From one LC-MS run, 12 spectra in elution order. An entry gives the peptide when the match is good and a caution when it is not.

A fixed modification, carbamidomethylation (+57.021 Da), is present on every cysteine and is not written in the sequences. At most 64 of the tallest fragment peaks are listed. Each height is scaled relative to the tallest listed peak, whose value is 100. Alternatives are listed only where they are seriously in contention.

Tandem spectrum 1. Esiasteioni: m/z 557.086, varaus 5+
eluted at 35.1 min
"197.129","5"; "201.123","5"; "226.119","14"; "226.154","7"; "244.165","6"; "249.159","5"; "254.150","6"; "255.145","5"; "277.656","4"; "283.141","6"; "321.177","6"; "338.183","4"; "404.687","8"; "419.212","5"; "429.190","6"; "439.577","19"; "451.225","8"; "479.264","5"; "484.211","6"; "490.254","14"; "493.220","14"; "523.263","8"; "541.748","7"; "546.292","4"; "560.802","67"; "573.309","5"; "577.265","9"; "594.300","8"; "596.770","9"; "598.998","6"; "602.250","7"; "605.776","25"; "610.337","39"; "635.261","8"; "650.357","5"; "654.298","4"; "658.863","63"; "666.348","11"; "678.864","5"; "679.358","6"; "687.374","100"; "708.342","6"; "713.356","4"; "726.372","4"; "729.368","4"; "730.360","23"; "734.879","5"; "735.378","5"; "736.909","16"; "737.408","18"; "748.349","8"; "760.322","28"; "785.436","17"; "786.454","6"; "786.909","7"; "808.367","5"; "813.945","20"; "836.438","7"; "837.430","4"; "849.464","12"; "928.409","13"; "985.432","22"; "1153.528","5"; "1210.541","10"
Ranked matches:
  SGDRGETGPAGPAGPVGPVGARGPAGPQGPR at M+2 (very strong)
Modifications: none
Bonds covered: 15 of 30
Species: Homo sapiens
Neutral mass: 2780.394 Da (M+2 peak)
Peak assignments:
197.129 → internal PV
226.119 → internal PQ
254.150 → internal GPV
255.145 → y2-NH3
277.656 → y5 2+
283.141 → internal GPQ
429.190 → b9 2+
439.577 → y14 3+
479.264 → internal PAGPVG
484.211 → b11-H2O 2+
493.220 → b11 2+
541.748 → b12 2+
560.802 → y12 2+
577.265 → b13 2+
594.300 → y6-NH3
596.770 → b14-H2O 2+
598.998 → y20 3+
602.250 → b6
605.776 → b14 2+
610.337 → y13 2+
654.298 → b15 2+
658.863 → y14 2+
678.864 → y15-NH3 2+
687.374 → y15 2+
736.909 → y16 2+
737.408 → y16 2+ M+1
760.322 → b8
785.436 → y17 2+
813.945 → y18 2+
836.438 → y9
849.464 → y19 2+
928.409 → b10
985.432 → b11
1153.528 → b13
1210.541 → b14

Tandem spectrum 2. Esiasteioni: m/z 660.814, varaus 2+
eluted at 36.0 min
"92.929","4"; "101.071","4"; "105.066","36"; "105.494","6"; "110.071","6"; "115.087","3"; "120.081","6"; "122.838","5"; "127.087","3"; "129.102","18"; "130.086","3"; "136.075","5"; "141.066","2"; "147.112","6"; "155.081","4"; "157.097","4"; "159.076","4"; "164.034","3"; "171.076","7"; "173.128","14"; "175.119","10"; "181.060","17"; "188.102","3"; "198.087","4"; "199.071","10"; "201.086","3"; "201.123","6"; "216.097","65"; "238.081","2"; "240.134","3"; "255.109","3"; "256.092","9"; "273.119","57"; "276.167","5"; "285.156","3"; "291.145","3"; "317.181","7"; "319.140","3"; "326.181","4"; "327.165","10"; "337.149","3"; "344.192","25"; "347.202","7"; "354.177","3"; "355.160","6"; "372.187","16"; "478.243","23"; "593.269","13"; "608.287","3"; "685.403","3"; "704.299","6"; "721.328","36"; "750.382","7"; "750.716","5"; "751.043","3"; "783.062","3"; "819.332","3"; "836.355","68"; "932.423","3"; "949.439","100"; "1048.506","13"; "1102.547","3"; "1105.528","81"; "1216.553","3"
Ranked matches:
  SQGVIDQDMATR (very strong)
Modifications: none
Bonds covered: 10 of 11
Species: Homo sapiens
Neutral mass: 1319.613 Da
Peak assignments:
101.071 → imm Q
129.102 → internal GV-CO
157.097 → internal GV
175.119 → y1
188.102 → a2
198.087 → b2-H2O
199.071 → b2-NH3
216.097 → b2
255.109 → b3-H2O
256.092 → b3-NH3
273.119 → b3
276.167 → y2
285.156 → internal QGV
344.192 → a4
347.202 → y3
354.177 → b4-H2O
355.160 → b4-NH3
372.187 → b4
478.243 → y4
593.269 → y5
608.287 → y11-H2O 2+
704.299 → y6-NH3
721.328 → y6
819.332 → y7-NH3
836.355 → y7
949.439 → y8
1048.506 → y9
1105.528 → y10
1216.553 → y11-NH3

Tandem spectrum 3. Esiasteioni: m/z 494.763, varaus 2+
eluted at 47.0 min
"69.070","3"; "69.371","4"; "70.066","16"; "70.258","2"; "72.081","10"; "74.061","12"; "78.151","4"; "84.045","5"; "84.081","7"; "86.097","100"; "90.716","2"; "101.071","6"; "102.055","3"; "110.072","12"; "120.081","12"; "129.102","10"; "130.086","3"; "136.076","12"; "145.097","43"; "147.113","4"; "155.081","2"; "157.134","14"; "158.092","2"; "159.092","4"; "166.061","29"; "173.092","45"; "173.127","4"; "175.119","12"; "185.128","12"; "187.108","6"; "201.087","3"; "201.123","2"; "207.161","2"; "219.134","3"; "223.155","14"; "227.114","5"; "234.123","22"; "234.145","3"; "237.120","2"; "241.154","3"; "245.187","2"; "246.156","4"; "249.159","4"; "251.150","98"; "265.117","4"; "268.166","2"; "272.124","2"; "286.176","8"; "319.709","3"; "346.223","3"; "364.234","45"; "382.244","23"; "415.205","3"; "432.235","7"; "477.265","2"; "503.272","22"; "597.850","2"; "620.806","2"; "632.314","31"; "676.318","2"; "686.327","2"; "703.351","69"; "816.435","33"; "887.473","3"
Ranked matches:
  TAIAEAWAR (very strong)
Modifications: none
Bonds covered: 8 of 8
Neutral mass: 987.511 Da
Peak assignments:
74.061 → a1
84.045 → imm E-H2O
86.097 → imm L/I
102.055 → imm E
145.097 → a2
155.081 → b2-H2O
157.134 → internal AI-CO
158.092 → y1-NH3
159.092 → imm W
173.092 → b2
175.119 → y1
185.128 → internal AI
201.087 → internal AE
246.156 → y2
268.166 → b3-H2O
272.124 → internal AEA
286.176 → b3
415.205 → y3-NH3
432.235 → y3
503.272 → y4
632.314 → y5
686.327 → y6-NH3
703.351 → y6
816.435 → y7
887.473 → y8

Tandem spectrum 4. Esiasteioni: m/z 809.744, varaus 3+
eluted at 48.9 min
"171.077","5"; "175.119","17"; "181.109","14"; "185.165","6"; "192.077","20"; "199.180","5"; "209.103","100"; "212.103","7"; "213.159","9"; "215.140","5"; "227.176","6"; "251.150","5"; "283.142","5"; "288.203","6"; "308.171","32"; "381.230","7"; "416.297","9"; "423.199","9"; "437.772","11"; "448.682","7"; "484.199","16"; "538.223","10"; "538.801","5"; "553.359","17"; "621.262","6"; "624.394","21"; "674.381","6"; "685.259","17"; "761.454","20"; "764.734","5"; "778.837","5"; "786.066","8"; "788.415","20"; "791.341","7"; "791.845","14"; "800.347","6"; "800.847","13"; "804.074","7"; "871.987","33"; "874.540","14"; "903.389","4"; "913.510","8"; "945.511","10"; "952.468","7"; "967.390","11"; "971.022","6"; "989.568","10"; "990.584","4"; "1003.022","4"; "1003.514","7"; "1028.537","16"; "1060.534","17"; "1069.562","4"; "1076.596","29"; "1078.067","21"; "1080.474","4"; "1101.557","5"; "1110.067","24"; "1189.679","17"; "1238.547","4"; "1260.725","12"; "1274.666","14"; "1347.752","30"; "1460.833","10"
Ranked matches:
  AHVDDM[Oxidation]PNALSALSDLHAHKLR (very strong)
Modifications: oxidation on M6
Bonds covered: 20 of 21
Species: Homo sapiens
Neutral mass: 2426.210 Da
Peak assignments:
175.119 → y1
181.109 → a2
209.103 → b2
212.103 → b4 2+
251.150 → internal LH
283.142 → internal PNA
288.203 → y2
308.171 → b3
381.230 → y6 2+
416.297 → y3
423.199 → b4
437.772 → y7 2+
448.682 → b8 2+
484.199 → b9 2+
538.223 → b5
538.801 → y9 2+
553.359 → y4
621.262 → b6-CH4SO
624.394 → y5
674.381 → y12 2+
685.259 → b6
761.454 → y6
786.066 → y21 3+
788.415 → precursor-CH4SO 3+
804.074 → precursor-NH3 3+
871.987 → y16 2+
874.540 → y7
903.389 → b9-CH4SO
913.510 → y17-CH4SO 2+
945.511 → y17 2+
967.390 → b9
971.022 → y18-CH4SO 2+
989.568 → y8
1003.022 → y18 2+
1028.537 → y19-CH4SO 2+
1060.534 → y19 2+
1076.596 → y9
1078.067 → y20-CH4SO 2+
1080.474 → b10
1101.557 → y20-NH3 2+
1110.067 → y20 2+
1189.679 → y10
1238.547 → b12
1260.725 → y11
1347.752 → y12
1460.833 → y13

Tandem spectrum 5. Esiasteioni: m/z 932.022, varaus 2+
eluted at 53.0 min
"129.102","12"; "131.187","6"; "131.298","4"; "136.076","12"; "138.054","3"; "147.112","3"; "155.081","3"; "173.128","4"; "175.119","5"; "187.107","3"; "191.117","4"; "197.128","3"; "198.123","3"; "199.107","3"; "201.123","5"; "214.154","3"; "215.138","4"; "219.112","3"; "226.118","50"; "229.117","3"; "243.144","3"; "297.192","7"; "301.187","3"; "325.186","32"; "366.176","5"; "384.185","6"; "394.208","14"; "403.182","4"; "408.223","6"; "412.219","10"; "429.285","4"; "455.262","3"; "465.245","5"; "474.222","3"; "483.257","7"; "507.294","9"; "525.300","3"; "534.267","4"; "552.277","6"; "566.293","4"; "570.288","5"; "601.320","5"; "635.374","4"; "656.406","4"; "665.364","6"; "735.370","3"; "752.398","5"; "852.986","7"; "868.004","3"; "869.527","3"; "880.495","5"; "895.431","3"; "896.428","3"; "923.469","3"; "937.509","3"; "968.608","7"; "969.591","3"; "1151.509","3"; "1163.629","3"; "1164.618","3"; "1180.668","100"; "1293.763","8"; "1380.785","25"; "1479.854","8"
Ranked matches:
  SAPQVSIPDVNVNLKGPK (very strong)
Modifications: none
Bonds covered: 11 of 17
Species: Homo sapiens
Neutral mass: 1862.029 Da
Peak assignments:
129.102 → y1-H2O
147.112 → y1
155.081 → internal GP
173.128 → internal SI-CO
187.107 → internal VS
198.123 → internal PQ-CO
201.123 → internal SI
226.118 → internal PQ
301.187 → y3
325.186 → internal PQV
366.176 → b4-H2O
384.185 → b4
412.219 → internal PQVS
429.285 → y4
455.262 → a5
465.245 → b5-H2O
483.257 → b5
525.300 → internal PQVSI
552.277 → b6-H2O
570.288 → b6
656.406 → y6
665.364 → b7-H2O
852.986 → y16 2+
869.527 → y8
968.608 → y9
1163.629 → y11-NH3
1180.668 → y11
1293.763 → y12
1380.785 → y13
1479.854 → y14

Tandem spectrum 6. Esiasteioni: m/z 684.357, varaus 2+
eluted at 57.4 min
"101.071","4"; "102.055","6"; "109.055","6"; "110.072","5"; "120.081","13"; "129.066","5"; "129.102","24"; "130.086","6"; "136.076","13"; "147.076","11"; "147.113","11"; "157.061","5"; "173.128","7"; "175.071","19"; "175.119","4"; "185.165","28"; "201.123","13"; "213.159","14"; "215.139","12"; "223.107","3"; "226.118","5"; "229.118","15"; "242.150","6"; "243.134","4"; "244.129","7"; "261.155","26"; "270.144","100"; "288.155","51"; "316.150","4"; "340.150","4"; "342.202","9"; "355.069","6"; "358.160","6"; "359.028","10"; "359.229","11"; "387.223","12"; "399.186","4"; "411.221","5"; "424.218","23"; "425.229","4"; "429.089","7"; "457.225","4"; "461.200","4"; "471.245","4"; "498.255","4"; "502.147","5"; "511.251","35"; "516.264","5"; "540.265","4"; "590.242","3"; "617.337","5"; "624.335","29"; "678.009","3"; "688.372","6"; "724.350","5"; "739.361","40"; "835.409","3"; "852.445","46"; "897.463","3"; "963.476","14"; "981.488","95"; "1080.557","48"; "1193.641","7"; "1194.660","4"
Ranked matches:
  SSLVELDLSYNK (very strong)
Modifications: none
Bonds covered: 10 of 11
Species: Homo sapiens
Neutral mass: 1366.699 Da
Peak assignments:
102.055 → imm E
129.102 → y1-H2O
130.086 → y1-NH3
136.076 → imm Y
147.076 → a2
147.113 → y1
157.061 → b2-H2O
173.128 → internal SL-CO
175.071 → b2
185.165 → internal LV-CO
201.123 → internal SL
213.159 → internal LV
215.139 → internal EL-CO
229.118 → internal VE
243.134 → internal EL
244.129 → y2-NH3
261.155 → y2
270.144 → b3-H2O
288.155 → b3
316.150 → internal DLS
340.150 → internal ELD-H2O
342.202 → internal LVE
358.160 → internal ELD
359.229 → a4
387.223 → b4
424.218 → y3
471.245 → internal ELDL
498.255 → b5-H2O
511.251 → y4
516.264 → b5
624.335 → y5
739.361 → y6
852.445 → y7
963.476 → y8-H2O
981.488 → y8
1080.557 → y9
1193.641 → y10

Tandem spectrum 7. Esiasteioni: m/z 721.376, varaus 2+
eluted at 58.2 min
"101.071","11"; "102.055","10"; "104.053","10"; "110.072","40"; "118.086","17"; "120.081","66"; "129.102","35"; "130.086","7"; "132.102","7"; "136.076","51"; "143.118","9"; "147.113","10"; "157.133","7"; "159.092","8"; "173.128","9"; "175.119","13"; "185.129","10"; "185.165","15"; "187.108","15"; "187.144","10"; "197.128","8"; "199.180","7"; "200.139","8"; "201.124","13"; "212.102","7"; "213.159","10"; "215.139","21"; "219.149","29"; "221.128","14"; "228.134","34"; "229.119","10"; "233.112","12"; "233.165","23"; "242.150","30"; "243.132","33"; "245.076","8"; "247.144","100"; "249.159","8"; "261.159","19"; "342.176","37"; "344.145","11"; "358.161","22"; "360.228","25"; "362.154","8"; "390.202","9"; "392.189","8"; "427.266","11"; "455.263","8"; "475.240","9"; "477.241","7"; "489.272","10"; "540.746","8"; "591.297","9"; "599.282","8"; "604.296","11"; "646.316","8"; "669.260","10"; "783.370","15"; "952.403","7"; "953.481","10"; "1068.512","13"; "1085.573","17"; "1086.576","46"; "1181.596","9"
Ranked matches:
  FLLDGLHEDLNR (moderate)
Neutral mass: 1440.737 Da
Peak assignments:
102.055 → imm E
110.072 → imm H
120.081 → imm F
175.119 → y1
233.165 → a2
261.159 → b2
358.161 → internal EDL
392.189 → y6 2+
477.241 → y8 2+
489.272 → b4
591.297 → y10 2+
646.316 → y5
783.370 → y6
953.481 → y8
1068.512 → y9
1181.596 → y10

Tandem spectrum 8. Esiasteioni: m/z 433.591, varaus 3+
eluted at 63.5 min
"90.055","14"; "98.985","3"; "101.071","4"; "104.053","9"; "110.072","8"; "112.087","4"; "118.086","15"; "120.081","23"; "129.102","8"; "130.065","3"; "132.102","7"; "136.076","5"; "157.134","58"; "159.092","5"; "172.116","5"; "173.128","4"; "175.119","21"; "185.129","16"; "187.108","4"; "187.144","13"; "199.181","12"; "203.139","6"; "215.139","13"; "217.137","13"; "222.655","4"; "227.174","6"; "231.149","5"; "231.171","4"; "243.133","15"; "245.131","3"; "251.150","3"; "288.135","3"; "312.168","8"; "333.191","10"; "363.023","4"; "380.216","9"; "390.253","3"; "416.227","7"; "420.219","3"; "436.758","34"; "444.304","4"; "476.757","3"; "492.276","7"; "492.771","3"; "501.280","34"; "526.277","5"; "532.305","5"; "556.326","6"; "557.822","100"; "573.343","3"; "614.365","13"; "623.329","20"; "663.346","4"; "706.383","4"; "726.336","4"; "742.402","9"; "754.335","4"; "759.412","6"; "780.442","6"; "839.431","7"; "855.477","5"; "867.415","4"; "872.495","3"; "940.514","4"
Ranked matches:
  ALLELWELRR (very strong)
Modifications: none
Bonds covered: 8 of 9
Species: Homo sapiens
Neutral mass: 1297.751 Da
Peak assignments:
112.087 → imm R-NH3
157.134 → a2
159.092 → imm W
175.119 → y1
185.129 → b2
199.181 → internal LL-CO
215.139 → internal LE-CO
222.655 → y3 2+
227.174 → internal LL
243.133 → internal LE
380.216 → y5 2+
436.758 → y6 2+
444.304 → y3
492.276 → y7-H2O 2+
492.771 → y7-NH3 2+
501.280 → y7 2+
556.326 → y4-NH3
557.822 → y8 2+
573.343 → y4
614.365 → y9 2+
742.402 → y5-NH3

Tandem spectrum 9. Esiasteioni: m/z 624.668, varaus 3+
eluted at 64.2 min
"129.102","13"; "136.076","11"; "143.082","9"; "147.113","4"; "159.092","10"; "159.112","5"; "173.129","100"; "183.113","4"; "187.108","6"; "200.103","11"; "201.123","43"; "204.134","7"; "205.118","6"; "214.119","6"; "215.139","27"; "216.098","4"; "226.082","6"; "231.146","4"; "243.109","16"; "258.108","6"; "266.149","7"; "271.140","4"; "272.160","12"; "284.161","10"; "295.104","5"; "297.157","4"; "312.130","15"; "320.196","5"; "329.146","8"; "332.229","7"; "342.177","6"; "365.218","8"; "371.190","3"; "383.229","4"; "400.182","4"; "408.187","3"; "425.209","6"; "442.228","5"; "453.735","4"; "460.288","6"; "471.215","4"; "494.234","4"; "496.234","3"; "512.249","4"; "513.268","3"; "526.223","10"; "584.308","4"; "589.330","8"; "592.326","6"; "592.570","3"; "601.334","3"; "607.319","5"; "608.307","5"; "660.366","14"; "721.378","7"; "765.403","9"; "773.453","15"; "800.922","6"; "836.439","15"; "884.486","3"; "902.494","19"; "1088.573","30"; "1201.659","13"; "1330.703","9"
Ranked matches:
  SLAAAQELWELAEQKGK (very strong)
Modifications: none
Bonds covered: 14 of 16
Species: Homo sapiens
Neutral mass: 1870.982 Da
Peak assignments:
129.102 → y1-H2O
143.082 → internal AA
147.113 → y1
159.092 → imm W
173.129 → a2
183.113 → b2-H2O
187.108 → y2-NH3
200.103 → internal AQ
201.123 → b2
204.134 → y2
214.119 → internal AAA
258.108 → internal QE
271.140 → internal AAQ
272.160 → b3
329.146 → internal AQE
332.229 → y3
342.177 → internal AAAQ
371.190 → internal QEL
400.182 → internal AAQE
442.228 → internal AQEL
460.288 → y4
589.330 → y5
592.326 → y10-H2O 2+
601.334 → y10 2+
660.366 → y6
765.403 → y13 2+
773.453 → y7
800.922 → y14 2+
836.439 → y15 2+
884.486 → y8-H2O
902.494 → y8
1088.573 → y9
1201.659 → y10
1330.703 → y11

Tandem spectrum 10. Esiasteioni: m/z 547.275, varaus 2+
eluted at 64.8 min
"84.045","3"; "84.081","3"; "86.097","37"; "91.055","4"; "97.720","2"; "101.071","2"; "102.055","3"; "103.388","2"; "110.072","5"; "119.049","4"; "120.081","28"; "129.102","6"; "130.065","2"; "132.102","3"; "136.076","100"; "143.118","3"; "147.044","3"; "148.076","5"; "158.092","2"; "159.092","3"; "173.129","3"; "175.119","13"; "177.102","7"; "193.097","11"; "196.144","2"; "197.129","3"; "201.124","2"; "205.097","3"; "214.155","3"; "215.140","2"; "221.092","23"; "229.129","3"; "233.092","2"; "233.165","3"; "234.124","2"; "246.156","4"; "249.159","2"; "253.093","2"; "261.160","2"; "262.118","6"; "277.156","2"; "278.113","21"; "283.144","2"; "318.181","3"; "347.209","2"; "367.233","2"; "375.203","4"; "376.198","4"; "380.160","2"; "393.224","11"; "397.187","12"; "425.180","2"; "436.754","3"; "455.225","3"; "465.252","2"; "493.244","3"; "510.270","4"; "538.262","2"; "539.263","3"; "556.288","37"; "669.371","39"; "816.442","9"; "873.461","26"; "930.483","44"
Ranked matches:
  YGGFLYFAR (very strong)
Modifications: none
Bonds covered: 8 of 8
Species: Homo sapiens
Neutral mass: 1092.535 Da
Peak assignments:
86.097 → imm L/I
120.081 → imm F
136.076 → imm Y
158.092 → y1-NH3
175.119 → y1
177.102 → internal GF-CO
193.097 → a2
205.097 → internal GF
221.092 → b2
229.129 → y2-NH3
233.165 → internal FL-CO
246.156 → y2
249.159 → internal LY-CO
261.160 → internal FL
262.118 → internal GGF
277.156 → internal LY
278.113 → b3
318.181 → internal GFL
375.203 → internal GGFL
376.198 → y3-NH3
393.224 → y3
397.187 → a4
425.180 → b4
510.270 → a5
538.262 → b5
539.263 → y4-NH3
556.288 → y4
669.371 → y5
816.442 → y6
873.461 → y7
930.483 → y8

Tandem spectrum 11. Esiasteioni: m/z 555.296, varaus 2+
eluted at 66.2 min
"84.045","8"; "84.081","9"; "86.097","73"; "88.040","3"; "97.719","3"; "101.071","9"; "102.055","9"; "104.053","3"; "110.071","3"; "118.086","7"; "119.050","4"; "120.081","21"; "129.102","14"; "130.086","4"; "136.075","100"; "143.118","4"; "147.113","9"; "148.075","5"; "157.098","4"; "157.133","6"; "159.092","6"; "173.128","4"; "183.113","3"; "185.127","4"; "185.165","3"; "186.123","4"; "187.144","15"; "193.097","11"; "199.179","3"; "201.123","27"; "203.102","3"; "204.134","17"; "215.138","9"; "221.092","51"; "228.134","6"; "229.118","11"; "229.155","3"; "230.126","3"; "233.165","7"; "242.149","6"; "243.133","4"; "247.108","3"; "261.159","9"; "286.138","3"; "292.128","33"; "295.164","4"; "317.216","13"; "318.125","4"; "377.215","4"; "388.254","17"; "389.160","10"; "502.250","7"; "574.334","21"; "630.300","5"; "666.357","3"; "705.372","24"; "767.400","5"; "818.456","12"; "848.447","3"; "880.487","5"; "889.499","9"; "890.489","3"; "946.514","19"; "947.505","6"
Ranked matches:
  YGALMWALGK (very strong)
Modifications: none
Bonds covered: 9 of 9
Species: Homo sapiens
Neutral mass: 1108.577 Da
Peak assignments:
84.081 → imm K-NH3
86.097 → imm L/I
104.053 → imm M
129.102 → y1-H2O
130.086 → y1-NH3
136.075 → imm Y
147.113 → y1
157.133 → internal AL-CO
159.092 → imm W
185.127 → internal AL
186.123 → y2-H2O
193.097 → a2
204.134 → y2
221.092 → b2
242.149 → internal GAL
292.128 → b3
317.216 → y3
318.125 → internal MW
388.254 → y4
389.160 → internal MWA
502.250 → internal ALMW
574.334 → y5
705.372 → y6
818.456 → y7
889.499 → y8
946.514 → y9

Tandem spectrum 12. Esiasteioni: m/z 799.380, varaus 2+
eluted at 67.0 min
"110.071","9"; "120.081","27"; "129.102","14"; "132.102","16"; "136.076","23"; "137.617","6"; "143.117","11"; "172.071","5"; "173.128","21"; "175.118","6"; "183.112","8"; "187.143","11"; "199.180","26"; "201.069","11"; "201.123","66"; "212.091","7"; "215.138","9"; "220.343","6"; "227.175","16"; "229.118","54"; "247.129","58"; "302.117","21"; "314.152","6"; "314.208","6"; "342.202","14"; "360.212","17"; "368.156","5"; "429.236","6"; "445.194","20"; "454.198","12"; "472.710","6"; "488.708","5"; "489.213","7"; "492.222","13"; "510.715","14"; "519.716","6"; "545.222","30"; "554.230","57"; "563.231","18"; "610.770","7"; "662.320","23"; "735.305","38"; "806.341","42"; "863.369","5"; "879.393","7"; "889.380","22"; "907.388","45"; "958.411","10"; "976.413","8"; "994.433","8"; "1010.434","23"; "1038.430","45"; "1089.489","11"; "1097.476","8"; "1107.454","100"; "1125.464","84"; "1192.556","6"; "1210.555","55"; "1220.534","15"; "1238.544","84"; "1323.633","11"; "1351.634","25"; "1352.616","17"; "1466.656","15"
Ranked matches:
  YRGDQDATMSILDI (very strong)
Modifications: none
Bonds covered: 9 of 13
Species: Homo sapiens
Neutral mass: 1596.745 Da
Peak assignments:
132.102 → y1
136.076 → imm Y
173.128 → internal SI-CO
183.112 → internal SI-H2O
199.180 → internal IL-CO
201.123 → internal SI
227.175 → internal IL
229.118 → y2-H2O
247.129 → y2
314.208 → internal SIL
342.202 → y3-H2O
360.212 → y3
429.236 → internal SILD
445.194 → b8-H2O 2+
454.198 → b8 2+
492.222 → b4
510.715 → b9-H2O 2+
519.716 → b9 2+
554.230 → b10-H2O 2+
563.231 → b10 2+
610.770 → b11-H2O 2+
735.305 → b6
806.341 → b7
879.393 → a8
889.380 → b8-H2O
907.388 → b8
1010.434 → a9
1038.430 → b9
1107.454 → b10-H2O
1125.464 → b10
1210.555 → a11
1220.534 → b11-H2O
1238.544 → b11
1323.633 → a12
1351.634 → b12
1466.656 → b13

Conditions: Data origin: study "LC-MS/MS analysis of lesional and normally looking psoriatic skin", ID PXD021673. Biological source: Homo sapiens. Label-free proteomics of skin biopsies comparing lesional and normally looking (uninvolved) skin of plaque psoriasis patients with skin of healthy volunteers. Each patient gave a paired lesional and uninvolved biopsy; volunteers gave one biopsy each (5 per group). Differentially expressed proteins were examined for metabolic changes and estrogen-responsive proteins. Recorded for this sample: material: healthy skin; clinical group: healthy volunteer. Digestion protease: trypsin. MS2 spectra: HCD, acquired on Q Exactive.